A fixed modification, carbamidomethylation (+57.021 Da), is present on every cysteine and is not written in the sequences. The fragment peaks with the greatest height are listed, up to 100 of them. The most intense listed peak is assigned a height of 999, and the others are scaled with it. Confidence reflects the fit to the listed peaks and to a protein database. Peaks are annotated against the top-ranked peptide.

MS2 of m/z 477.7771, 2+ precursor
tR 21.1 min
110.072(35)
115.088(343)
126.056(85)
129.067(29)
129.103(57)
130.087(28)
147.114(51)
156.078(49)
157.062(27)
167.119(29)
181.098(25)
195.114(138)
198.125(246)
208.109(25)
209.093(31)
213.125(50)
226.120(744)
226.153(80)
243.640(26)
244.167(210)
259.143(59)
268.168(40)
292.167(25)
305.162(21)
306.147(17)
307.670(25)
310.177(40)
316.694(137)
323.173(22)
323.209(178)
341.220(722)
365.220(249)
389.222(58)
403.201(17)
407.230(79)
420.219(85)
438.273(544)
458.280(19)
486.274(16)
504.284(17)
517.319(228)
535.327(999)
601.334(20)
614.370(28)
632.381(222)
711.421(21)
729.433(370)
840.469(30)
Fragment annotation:
ion	m/z
y1	147.114
y2	244.167
y3	341.220
y4	438.273
y5	535.327
y5^2	268.168
y6	632.381
y6^2	316.694
y7	729.433
y7^2	365.220
b2	226.120
b3	323.173
y1-18	129.103
y1-17	130.087
y3-18	323.209
b2-18	208.109
b2-17	209.093
b3-18	305.162
b3-17	306.147
b4-17	403.201
a2	198.125
int(PP-28)	167.119
int(PP)	195.114
int(PPP)	292.167
int(PPPP)	389.222
int(PPPPP)	486.274
Peptide: QPPPPPPPK [99%]
PTMs: none
Precursor mass error: +6.5 ppm
Bond coverage: 7 of 8
Order taken from the database: Q1-P2

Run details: The material is from Homo sapiens. Spectra were acquired by HCD fragmentation.